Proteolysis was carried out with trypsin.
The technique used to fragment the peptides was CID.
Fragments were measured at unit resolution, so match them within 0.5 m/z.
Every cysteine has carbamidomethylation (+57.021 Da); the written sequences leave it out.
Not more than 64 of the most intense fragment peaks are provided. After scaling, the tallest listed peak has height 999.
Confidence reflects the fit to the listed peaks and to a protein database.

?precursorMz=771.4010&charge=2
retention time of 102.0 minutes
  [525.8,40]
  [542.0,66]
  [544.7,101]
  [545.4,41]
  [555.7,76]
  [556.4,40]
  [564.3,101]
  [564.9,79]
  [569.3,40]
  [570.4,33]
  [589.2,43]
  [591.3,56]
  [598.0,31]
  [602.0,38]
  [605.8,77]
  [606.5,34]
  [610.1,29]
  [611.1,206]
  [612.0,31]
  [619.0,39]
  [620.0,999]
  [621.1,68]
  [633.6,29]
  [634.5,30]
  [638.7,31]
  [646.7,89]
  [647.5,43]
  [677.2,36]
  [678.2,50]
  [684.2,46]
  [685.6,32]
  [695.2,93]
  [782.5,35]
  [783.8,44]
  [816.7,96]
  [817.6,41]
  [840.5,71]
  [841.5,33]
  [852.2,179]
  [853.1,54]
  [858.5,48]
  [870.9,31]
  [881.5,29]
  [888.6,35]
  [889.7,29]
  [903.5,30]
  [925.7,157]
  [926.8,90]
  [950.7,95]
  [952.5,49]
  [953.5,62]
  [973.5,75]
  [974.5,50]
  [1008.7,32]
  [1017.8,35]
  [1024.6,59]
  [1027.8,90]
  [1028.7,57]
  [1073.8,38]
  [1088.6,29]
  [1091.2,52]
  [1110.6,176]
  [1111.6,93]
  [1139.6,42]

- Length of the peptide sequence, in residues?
  Its length is 14 residues.

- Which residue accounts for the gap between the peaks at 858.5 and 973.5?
  The difference is 115.0, which corresponds to aspartate (D), residue mass 115.0.

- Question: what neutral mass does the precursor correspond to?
  Using (m/z − 1.00728) × 2, the mass is 1540.787 Da.

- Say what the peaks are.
  569.3 -> y5+, 589.2 -> b6+, 620.0 -> b11++, 858.5 -> b8+, 953.5 -> y8+, 973.5 -> b9+, 974.5 -> b9+ isotope, 1024.6 -> y9+, 1110.6 -> b10+, 1111.6 -> b10+ isotope, 1139.6 -> y10+

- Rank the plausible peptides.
  TSLTDALRDHQVSV
Match probability: 0.99

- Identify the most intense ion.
  The signal at m/z 620.0 is annotated b11++: the first 11 residues (TSLTDALRDHQ), charge 2+.

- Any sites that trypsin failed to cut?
  Count: 1. Location: after R8.

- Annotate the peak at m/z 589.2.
  What appears at m/z 589.2 is b6+, namely the first 6 residues (TSLTDA), charge 1+.